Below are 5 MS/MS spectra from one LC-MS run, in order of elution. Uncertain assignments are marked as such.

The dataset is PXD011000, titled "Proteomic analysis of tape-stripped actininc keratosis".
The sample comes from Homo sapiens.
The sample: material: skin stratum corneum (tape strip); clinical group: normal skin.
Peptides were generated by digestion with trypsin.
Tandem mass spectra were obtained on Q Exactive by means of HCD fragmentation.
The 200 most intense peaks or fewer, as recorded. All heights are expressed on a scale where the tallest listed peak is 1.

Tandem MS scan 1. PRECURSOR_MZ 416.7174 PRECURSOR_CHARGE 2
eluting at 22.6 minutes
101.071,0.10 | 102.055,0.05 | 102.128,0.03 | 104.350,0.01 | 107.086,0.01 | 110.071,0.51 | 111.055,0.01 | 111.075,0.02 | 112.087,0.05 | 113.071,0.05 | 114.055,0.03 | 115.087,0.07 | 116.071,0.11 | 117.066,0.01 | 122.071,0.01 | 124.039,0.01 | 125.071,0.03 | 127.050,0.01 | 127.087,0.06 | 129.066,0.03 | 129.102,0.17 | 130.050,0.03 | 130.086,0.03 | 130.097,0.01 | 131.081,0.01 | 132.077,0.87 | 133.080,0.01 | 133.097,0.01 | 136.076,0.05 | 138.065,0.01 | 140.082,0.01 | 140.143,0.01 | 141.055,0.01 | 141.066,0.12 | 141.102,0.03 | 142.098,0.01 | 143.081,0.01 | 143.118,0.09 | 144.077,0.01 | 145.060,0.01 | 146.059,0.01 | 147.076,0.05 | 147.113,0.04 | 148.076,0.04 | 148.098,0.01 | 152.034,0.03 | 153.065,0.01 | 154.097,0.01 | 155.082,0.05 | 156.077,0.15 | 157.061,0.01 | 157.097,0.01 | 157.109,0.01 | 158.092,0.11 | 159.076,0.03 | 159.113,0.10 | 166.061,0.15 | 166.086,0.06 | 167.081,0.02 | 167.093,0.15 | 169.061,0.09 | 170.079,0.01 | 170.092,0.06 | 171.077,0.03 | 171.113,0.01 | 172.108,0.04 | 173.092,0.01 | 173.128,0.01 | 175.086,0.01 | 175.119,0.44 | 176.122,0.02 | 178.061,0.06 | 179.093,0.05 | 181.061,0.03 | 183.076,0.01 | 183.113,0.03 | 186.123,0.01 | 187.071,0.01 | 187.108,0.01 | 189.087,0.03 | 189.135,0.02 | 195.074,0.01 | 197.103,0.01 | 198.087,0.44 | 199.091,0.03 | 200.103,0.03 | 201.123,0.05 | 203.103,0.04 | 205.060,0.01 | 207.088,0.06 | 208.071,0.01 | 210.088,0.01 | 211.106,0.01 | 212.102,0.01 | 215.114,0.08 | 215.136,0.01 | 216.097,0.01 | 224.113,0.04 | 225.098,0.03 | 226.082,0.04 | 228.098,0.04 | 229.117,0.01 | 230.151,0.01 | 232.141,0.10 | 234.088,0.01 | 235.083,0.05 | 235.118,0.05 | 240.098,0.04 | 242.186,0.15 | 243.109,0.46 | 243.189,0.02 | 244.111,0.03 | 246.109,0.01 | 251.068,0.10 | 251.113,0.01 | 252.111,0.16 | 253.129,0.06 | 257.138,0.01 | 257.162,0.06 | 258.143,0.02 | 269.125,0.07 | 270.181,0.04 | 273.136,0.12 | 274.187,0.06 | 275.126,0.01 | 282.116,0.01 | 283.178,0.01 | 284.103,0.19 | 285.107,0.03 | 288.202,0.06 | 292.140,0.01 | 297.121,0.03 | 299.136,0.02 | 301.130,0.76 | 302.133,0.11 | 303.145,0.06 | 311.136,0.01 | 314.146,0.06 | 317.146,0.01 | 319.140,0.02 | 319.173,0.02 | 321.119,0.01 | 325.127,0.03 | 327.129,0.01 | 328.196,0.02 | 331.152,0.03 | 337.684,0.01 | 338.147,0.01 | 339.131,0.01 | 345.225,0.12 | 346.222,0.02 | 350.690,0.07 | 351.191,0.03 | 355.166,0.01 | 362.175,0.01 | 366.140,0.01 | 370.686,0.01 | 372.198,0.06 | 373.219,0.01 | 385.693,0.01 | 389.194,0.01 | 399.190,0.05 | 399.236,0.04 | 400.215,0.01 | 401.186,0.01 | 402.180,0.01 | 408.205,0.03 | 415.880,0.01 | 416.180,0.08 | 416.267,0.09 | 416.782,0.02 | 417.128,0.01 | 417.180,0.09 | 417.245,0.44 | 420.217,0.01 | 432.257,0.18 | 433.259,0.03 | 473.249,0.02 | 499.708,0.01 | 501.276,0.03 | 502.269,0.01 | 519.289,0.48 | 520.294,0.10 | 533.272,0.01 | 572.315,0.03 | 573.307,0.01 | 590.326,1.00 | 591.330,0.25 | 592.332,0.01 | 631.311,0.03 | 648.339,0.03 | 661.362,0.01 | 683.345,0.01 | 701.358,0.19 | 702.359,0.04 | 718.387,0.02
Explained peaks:
- 175.119: y1
- 274.187: y2
- 345.225: y3
- 432.257: y4
- 519.289: y5
- 590.326: y6
- 718.387: y7
- 243.109: b2
- 314.146: b3
- 157.109: y1-H2O
- 158.092: y1-NH3
- 257.162: y2-NH3
- 328.196: y3-NH3
- 501.276: y5-H2O
- 572.315: y6-H2O
- 701.358: y7-NH3
- 350.690: y7-H2O 2+
- 225.098: b2-H2O
- 226.082: b2-NH3
- 297.121: b3-NH3
- 215.114: a2
- 408.205: parent-NH3 2+
- 228.098: int(ASS-H2O)
- 246.109: int(ASS)
- 258.143: int(SAV)
- 317.146: int(ASSA)
- 101.071: immonium Q
- 112.087: immonium R-NH3
- 176.122: y1 isotope
- 244.111: b2 isotope
- 351.191: y7-H2O 2+ isotope
- 433.259: y4 isotope
- 520.294: y5 isotope
- 591.330: y6 isotope
- 592.332: y6 2nd isotope
- 702.359: y7-NH3 isotope
Match: (cam)-GQASSAVR (confidence 85%)
Theoretical neutral mass: 831.4199 Da | Precursor neutral mass: 831.420 Da

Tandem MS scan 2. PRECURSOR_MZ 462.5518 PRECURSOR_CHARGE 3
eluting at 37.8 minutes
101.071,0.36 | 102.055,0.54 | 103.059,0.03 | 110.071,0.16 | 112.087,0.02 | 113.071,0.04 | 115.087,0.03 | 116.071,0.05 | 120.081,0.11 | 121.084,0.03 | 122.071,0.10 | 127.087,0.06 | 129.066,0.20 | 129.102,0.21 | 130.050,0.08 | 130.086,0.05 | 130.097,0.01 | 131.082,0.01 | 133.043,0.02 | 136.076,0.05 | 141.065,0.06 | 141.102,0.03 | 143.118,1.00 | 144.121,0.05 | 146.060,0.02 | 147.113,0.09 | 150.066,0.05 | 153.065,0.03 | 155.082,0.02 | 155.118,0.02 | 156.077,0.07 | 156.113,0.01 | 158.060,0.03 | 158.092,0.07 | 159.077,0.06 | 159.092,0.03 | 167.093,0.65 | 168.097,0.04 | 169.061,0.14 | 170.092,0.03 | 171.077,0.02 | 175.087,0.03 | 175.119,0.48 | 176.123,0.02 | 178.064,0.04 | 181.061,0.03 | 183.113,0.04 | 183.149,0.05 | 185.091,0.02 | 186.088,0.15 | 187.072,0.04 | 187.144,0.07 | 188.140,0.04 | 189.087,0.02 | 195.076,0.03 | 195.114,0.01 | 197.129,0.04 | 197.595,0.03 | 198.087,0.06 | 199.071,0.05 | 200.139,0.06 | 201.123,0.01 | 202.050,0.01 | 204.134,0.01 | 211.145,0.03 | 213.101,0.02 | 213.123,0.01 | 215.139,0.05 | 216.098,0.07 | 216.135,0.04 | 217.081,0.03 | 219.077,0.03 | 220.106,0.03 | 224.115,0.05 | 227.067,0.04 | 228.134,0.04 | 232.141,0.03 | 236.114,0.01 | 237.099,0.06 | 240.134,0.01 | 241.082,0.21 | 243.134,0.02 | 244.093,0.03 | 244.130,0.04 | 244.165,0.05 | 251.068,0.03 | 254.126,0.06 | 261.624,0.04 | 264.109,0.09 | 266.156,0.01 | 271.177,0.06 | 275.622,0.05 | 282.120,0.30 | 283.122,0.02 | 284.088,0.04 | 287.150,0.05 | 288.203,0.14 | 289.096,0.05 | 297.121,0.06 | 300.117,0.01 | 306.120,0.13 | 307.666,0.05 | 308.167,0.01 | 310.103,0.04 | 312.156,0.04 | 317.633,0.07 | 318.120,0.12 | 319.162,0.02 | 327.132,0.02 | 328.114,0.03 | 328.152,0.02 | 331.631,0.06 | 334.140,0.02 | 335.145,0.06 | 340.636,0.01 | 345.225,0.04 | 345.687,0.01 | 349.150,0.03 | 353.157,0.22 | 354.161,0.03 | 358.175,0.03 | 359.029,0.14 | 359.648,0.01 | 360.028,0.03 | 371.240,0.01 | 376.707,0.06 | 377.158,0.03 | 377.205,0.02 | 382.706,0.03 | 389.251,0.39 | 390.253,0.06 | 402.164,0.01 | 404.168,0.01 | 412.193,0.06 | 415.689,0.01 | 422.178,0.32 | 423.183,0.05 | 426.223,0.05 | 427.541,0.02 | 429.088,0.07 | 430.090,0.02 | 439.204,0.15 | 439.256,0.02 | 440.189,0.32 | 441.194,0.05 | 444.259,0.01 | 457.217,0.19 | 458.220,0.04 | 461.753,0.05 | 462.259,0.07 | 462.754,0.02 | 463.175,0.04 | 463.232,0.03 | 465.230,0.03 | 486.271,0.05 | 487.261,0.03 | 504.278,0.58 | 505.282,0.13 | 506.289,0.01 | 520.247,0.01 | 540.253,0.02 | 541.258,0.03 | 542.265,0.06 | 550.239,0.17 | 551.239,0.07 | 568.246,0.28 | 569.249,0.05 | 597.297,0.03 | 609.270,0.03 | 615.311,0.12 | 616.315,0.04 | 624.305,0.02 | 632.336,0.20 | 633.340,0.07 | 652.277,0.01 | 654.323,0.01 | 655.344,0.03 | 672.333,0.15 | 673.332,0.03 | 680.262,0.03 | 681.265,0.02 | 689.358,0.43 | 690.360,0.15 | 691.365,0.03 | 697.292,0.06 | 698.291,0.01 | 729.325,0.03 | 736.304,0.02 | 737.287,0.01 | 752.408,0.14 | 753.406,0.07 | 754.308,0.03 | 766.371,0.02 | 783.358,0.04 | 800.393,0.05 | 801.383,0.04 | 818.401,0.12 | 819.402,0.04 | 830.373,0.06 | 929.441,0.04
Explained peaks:
- 175.119: y1
- 288.203: y2
- 389.251: y3
- 504.278: y4
- 632.336: y5
- 689.358: y6
- 818.401: y7
- 282.120: b2
- 353.157: b3
- 440.189: b4
- 568.246: b5
- 697.292: b6
- 349.150: b6 2+
- 754.308: b7
- 158.092: y1-NH3
- 271.177: y2-NH3
- 371.240: y3-H2O
- 486.271: y4-H2O
- 244.130: y4-NH3 2+
- 615.311: y5-NH3
- 307.666: y5-H2O 2+
- 672.333: y6-NH3
- 800.393: y7-H2O
- 929.441: y8-NH3
- 264.109: b2-H2O
- 335.145: b3-H2O
- 422.178: b4-H2O
- 550.239: b5-H2O
- 275.622: b5-H2O 2+
- 680.262: b6-NH3
- 340.636: b6-NH3 2+
- 736.304: b7-H2O
- 737.287: b7-NH3
- 167.093: a1
- 254.126: a2
- 412.193: a4
- 540.253: a5
- 131.082: int(SA-CO)
- 141.065: int(SA-H2O)
- 159.077: int(SA)
- 169.061: int(EG-H2O)
- 186.088: int(GQ)
- 187.072: int(EG)
- 187.144: int(TI-CO)
- 189.087: int(DT-CO)
- 197.129: int(TI-H2O)
- 198.087: int(SQ-H2O)
- 199.071: int(DT-H2O)
- 215.139: int(TI)
- 216.098: int(SQ)
- 217.081: int(DT)
- 244.093: int(QD)
- 402.164: int(SQEG)
- 101.071: immonium Q
- 102.055: immonium E
- 110.071: immonium H
- 112.087: immonium R-NH3
- 103.059: immonium E isotope
- 168.097: a1 isotope
- 176.123: y1 isotope
- 283.122: b2 isotope
- 308.167: y5-H2O 2+ isotope
- 354.161: b3 isotope
- 390.253: y3 isotope
- 423.183: b4-H2O isotope
- 441.194: b4 isotope
- 505.282: y4 isotope
- 506.289: y4 2nd isotope
- 551.239: b5-H2O isotope
- 569.249: b5 isotope
- 616.315: y5-NH3 isotope
- 633.340: y5 isotope
- 673.332: y6-NH3 isotope
- 681.265: b6-NH3 isotope
- 690.360: y6 isotope
- 691.365: y6 2nd isotope
- 698.291: b6 isotope
- 819.402: y7 isotope
Match: (cam)-HSASQEGQDTIR (confidence 60%); alternatively H(cam)SASQEGQDTIR (confidence 15%)
The fragments leave the site open.
Precursor neutral mass: 1384.634 Da

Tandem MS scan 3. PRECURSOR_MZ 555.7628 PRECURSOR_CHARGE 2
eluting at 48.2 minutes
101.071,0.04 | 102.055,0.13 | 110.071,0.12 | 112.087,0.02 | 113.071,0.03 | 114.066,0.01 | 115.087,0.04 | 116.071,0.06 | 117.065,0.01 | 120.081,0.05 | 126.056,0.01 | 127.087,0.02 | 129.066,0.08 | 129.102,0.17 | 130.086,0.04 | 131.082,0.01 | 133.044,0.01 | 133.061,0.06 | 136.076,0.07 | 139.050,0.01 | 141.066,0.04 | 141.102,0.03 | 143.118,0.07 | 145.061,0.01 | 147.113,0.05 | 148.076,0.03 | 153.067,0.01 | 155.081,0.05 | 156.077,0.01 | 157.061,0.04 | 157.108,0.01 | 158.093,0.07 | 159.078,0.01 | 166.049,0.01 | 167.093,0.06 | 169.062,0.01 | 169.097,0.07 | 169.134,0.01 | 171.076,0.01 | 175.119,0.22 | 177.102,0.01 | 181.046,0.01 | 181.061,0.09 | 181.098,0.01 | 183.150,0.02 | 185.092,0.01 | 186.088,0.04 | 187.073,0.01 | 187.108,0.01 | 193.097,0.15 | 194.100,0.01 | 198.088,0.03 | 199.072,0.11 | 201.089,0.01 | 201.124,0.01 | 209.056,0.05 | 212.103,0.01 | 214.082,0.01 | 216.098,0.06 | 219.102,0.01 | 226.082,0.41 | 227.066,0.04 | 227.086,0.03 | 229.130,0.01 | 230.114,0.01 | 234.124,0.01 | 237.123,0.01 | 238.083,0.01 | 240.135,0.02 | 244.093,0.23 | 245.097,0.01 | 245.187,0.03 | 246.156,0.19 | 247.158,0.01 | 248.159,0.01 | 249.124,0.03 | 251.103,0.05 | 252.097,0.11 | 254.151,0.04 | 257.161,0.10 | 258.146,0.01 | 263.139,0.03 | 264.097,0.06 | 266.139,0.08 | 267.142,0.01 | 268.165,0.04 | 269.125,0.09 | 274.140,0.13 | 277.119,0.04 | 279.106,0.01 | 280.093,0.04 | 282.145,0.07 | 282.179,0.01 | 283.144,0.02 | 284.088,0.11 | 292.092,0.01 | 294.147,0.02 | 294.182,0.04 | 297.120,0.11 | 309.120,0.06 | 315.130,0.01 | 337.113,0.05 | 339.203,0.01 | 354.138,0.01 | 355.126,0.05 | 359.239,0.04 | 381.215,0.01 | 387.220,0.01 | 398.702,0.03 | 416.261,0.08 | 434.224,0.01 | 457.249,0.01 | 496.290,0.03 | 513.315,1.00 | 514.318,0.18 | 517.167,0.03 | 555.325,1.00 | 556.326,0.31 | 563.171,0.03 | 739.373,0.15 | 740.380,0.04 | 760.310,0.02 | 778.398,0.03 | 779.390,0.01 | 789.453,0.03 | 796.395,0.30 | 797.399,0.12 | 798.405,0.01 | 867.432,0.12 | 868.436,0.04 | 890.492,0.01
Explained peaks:
- 175.119: y1
- 246.156: y2
- 359.239: y3
- 416.261: y4
- 513.315: y5
- 257.161: y5 2+
- 739.373: y7
- 796.395: y8
- 398.702: y8 2+
- 867.432: y9
- 434.224: y9 2+
- 244.093: b2
- 315.130: b3
- 157.108: y1-H2O
- 158.093: y1-NH3
- 229.130: y2-NH3
- 496.290: y5-NH3
- 226.082: b2-H2O
- 227.066: b2-NH3
- 297.120: b3-H2O
- 354.138: b4-H2O
- 355.126: b4-NH3
- 102.055: a1
- 216.098: a2
- 101.071: int(AG-CO)
- 127.087: int(PG-CO)
- 129.066: int(AG)
- 155.081: int(PG)
- 159.078: int(GE-CO)
- 169.062: int(GE-H2O)
- 186.088: int(NA)
- 187.073: int(GE)
- 252.097: int(D(-h2o)PG)
- 268.165: int(PGL)
- 284.088: int(GED(-h2o))
- 339.203: int(PGLA)
- 112.087: immonium R-NH3
- 227.086: b2-H2O isotope
- 245.097: b2 isotope
- 247.158: y2 isotope
- 514.318: y5 isotope
- 740.380: y7 isotope
- 797.399: y8 isotope
- 798.405: y8 2nd isotope
- 868.436: y9 isotope
Match: ENAGED(-h2o)PGLAR (confidence 75%); alternatively ENAGE(-h2o)DPGLAR (confidence 15%)
The fragments leave the site open.
Precursor neutral mass: 1109.511 Da

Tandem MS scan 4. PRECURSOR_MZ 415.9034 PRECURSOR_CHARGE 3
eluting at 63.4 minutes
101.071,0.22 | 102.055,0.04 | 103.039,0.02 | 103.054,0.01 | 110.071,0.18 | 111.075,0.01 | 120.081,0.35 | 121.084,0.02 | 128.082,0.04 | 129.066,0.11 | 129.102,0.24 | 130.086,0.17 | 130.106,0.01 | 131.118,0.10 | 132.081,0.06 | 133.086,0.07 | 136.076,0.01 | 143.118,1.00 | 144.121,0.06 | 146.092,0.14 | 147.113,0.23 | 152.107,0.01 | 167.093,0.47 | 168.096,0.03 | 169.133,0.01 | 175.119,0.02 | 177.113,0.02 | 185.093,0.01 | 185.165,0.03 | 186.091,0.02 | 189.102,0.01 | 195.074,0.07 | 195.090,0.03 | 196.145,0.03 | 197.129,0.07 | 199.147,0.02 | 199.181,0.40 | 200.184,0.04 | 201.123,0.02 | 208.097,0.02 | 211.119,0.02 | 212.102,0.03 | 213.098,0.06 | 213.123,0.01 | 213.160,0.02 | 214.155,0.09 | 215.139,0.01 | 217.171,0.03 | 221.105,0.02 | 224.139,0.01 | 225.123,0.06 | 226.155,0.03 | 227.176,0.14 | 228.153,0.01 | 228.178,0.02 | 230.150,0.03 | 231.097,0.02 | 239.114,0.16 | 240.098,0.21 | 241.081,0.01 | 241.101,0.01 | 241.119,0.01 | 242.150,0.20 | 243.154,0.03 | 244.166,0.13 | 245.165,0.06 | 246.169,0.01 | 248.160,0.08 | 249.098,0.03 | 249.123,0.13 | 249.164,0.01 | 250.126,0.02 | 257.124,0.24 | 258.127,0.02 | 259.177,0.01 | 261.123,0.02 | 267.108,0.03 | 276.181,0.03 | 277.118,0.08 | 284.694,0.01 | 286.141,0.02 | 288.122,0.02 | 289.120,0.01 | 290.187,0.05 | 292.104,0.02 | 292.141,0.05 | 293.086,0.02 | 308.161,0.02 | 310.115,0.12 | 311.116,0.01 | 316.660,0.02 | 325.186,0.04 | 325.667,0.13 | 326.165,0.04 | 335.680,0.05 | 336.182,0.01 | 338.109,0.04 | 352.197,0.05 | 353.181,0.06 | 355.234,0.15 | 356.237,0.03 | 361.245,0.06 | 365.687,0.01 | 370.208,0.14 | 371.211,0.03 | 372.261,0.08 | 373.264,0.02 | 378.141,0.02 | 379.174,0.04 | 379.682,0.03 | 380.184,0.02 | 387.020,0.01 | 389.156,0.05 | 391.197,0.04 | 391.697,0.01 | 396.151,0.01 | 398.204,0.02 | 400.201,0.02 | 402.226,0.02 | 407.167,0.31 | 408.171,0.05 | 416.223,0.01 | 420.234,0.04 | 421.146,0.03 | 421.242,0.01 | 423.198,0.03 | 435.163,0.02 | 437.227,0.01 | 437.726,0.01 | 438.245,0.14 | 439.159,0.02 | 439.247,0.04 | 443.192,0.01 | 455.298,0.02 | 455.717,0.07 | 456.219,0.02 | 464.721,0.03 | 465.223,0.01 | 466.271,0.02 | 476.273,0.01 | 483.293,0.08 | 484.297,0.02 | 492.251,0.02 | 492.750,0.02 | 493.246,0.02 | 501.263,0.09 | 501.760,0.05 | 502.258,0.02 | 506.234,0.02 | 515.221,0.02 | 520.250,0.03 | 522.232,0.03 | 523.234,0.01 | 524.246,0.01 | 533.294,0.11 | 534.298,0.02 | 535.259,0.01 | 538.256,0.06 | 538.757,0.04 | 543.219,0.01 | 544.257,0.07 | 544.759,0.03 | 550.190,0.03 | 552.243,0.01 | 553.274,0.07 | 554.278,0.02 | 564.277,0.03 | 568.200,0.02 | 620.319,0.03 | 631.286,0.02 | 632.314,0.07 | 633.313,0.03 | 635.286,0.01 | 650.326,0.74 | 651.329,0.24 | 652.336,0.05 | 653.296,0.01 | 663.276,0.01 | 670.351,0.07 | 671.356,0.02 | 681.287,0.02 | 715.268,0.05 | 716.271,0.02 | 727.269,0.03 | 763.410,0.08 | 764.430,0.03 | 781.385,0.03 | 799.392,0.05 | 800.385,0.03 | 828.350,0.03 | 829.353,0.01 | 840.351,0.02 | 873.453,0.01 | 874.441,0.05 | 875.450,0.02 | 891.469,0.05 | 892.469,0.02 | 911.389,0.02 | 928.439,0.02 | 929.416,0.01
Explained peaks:
- 147.113: y1
- 244.166: y2
- 438.245: y3
- 553.274: y4
- 650.326: y5
- 325.667: y5 2+
- 763.410: y6
- 891.469: y7
- 227.176: b2
- 355.234: b3
- 483.293: b4
- 129.102: y1-H2O
- 130.086: y1-NH3
- 226.155: y2-H2O
- 420.234: y3-H2O
- 535.259: y4-H2O
- 632.314: y5-H2O
- 316.660: y5-H2O 2+
- 873.453: y7-H2O
- 874.441: y7-NH3
- 437.726: y7-NH3 2+
- 501.263: y8-H2O 2+
- 466.271: b4-NH3
- 199.181: a2
- 455.298: a4
- 370.208: int(LQQ)
- 407.167: int(PDH(cam))
- 520.250: int(IPDH(cam))
- 101.071: immonium Q
- 110.071: immonium H
- 111.075: immonium H isotope
- 130.106: y1-H2O isotope
- 200.184: a2 isotope
- 228.178: b2 isotope
- 326.165: y5 2+ isotope
- 356.237: b3 isotope
- 371.211: int(LQQ) isotope
- 408.171: int(PDH(cam)) isotope
- 439.247: y3 isotope
- 484.297: b4 isotope
- 501.760: y8-H2O 2+ isotope
- 502.258: y8-H2O 2+ 2nd isotope
- 554.278: y4 isotope
- 633.313: y5-H2O isotope
- 651.329: y5 isotope
- 652.336: y5 2nd isotope
- 875.450: y7-NH3 isotope
- 892.469: y7 isotope
Match: ILQQIPDH(cam)PK (confidence 75%)
Precursor neutral mass: 1244.688 Da

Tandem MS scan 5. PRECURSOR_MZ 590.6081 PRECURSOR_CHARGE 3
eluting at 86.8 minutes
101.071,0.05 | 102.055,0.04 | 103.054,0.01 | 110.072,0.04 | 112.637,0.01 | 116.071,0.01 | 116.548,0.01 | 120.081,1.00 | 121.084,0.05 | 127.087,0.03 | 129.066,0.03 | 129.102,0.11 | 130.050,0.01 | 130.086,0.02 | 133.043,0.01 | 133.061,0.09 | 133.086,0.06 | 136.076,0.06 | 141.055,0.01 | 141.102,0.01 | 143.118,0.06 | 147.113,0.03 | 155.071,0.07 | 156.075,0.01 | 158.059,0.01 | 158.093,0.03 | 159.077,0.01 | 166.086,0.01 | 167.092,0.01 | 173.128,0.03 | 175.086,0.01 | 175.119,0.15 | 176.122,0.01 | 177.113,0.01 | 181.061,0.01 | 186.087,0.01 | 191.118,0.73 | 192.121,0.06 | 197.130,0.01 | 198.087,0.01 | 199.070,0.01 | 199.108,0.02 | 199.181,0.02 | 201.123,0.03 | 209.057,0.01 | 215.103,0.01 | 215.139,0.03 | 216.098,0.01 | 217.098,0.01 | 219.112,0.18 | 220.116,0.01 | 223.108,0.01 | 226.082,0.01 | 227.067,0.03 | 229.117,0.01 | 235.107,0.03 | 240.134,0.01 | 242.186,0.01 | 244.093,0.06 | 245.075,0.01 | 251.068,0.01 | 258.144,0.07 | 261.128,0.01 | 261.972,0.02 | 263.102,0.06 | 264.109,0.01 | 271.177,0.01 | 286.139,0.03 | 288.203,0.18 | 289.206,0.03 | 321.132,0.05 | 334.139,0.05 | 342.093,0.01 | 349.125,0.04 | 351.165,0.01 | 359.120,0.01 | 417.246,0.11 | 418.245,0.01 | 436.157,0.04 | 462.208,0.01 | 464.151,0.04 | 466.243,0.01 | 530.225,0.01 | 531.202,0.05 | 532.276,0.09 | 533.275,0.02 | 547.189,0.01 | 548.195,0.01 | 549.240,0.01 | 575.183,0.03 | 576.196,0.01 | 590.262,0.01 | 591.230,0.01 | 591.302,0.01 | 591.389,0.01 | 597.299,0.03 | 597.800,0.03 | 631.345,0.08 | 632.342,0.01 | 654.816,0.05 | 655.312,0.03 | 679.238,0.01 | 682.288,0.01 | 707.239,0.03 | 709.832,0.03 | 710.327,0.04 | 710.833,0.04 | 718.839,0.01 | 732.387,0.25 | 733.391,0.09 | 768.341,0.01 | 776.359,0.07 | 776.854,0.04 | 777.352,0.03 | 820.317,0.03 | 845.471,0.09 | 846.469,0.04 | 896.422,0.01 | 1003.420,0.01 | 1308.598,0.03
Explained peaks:
- 175.119: y1
- 288.203: y2
- 417.246: y3
- 532.276: y4
- 631.345: y5
- 732.387: y6
- 845.471: y7
- 597.299: y11 2+
- 654.816: y12 2+
- 718.839: y13 2+
- 776.359: y14 2+
- 219.112: b2
- 334.139: b3
- 158.093: y1-NH3
- 271.177: y2-NH3
- 709.832: y13-H2O 2+
- 710.327: y13-NH3 2+
- 191.118: a2
- 173.128: int(TV-CO)
- 197.130: int(IT-H2O)
- 201.123: int(TV)
- 215.103: int(VD)
- 215.139: int(IT)
- 216.098: int(DQ-CO)
- 227.067: int(DE-H2O)
- 235.107: int(FD-CO)
- 244.093: int(DQ)
- 245.075: int(DE)
- 263.102: int(FD)
- 349.125: int(GD(-h2o)GH)
- 359.120: int(DQD)
- 101.071: immonium Q
- 102.055: immonium E
- 110.072: immonium H
- 120.081: immonium F
- 121.084: immonium F isotope
- 176.122: y1 isotope
- 192.121: a2 isotope
- 220.116: b2 isotope
- 289.206: y2 isotope
- 418.245: y3 isotope
- 533.275: y4 isotope
- 597.800: y11 2+ isotope
- 632.342: y5 isotope
- 655.312: y12 2+ isotope
- 710.833: y13-NH3 2+ isotope
- 733.391: y6 isotope
- 776.854: y14 2+ isotope
- 777.352: y14 2+ 2nd isotope
- 846.469: y7 isotope
Match: AFDQDGD(-h2o)GHITVDELR (confidence 80%); alternatively AFDQD(-h2o)GDGHITVDELR (confidence 5%)
The fragments leave the site open.
Precursor neutral mass: 1768.802 Da